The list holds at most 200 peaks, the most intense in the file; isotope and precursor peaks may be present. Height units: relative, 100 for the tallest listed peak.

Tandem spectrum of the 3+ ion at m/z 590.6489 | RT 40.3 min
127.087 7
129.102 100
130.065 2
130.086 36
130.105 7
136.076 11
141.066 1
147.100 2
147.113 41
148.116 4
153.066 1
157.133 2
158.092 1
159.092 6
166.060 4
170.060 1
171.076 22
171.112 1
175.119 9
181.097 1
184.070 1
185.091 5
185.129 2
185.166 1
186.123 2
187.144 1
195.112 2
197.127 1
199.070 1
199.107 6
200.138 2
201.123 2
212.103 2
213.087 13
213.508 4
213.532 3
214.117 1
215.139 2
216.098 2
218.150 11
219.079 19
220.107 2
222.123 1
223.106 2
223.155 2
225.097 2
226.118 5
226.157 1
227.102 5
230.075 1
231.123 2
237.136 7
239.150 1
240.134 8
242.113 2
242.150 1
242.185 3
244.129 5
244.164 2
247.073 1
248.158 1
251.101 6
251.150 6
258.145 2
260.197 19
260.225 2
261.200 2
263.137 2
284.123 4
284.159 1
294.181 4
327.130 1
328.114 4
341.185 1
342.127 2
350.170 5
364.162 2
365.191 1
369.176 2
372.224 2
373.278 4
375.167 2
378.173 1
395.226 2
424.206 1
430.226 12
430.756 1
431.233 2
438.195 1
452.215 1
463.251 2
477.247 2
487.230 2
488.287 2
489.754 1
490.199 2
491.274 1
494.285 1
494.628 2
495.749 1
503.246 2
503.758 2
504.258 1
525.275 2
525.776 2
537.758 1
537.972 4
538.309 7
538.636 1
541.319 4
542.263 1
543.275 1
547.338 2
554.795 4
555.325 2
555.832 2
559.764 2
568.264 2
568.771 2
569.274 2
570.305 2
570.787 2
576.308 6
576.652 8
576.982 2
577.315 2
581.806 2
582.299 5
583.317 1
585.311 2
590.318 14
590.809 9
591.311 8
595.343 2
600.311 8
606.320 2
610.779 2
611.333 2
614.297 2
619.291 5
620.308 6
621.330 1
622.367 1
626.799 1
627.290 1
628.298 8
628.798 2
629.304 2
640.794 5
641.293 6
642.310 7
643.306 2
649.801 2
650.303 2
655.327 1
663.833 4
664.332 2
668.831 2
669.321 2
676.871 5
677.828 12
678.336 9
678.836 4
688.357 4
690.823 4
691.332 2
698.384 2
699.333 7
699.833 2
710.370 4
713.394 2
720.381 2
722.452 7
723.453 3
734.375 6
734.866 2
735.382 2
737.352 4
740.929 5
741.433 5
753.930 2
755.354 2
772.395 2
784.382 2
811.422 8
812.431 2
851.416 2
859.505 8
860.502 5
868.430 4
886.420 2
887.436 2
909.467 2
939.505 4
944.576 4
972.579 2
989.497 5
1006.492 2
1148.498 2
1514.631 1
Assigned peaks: 147.11 y1, 260.20 y2, 373.28 y3, 187.14 y3 2+, 722.45 y6, 859.51 y7, 972.58 y8, 555.33 y9 2+, 740.93 y12 2+, 537.97 y13 3+, 568.26 b9 2+, 649.80 b10 2+, 699.33 b11 2+, 129.10 y1-H2O, 130.09 y1-NH3, 242.19 y2-H2O, 559.76 b9-NH3 2+, 640.79 b10-H2O 2+, 641.29 b10-NH3 2+, 690.82 b11-NH3 2+, 350.17 internal-SYV, 372.22 internal-KDK, 375.17 internal-MKD, 463.25 internal-SYVI, 487.23 internal-HSYV, 136.08 Imm-Y, 130.11 y1-H2O isotope, 148.12 y1 isotope, 261.20 y2 isotope, 538.31 y13 3+ isotope, 555.83 y9 2+ isotope, 568.77 b9 2+ isotope, 569.27 b9 2+ 2nd isotope, 650.30 b10 2+ isotope, 699.83 b11 2+ isotope, 723.45 y6 isotope, 741.43 y12 2+ isotope, 860.50 y7 isotope
Putative peptide: [+43.0058]-DMKDKHLHSYVILK, tentative, 40% or DMKDK[+43.0058]HLHSYVILK, speculative, 25% or DMK[+43.0058]DKHLHSYVILK, speculative, 20%
Too few site-determining ions to place the modification firmly.
Neutral mass: 1768.925 Da

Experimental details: The sample was taken from Dreissena polymorpha. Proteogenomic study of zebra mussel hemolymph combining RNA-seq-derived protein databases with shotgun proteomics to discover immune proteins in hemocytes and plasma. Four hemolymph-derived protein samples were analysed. The proteins had been digested by trypsin. The instrument in this experiment was Q Exactive.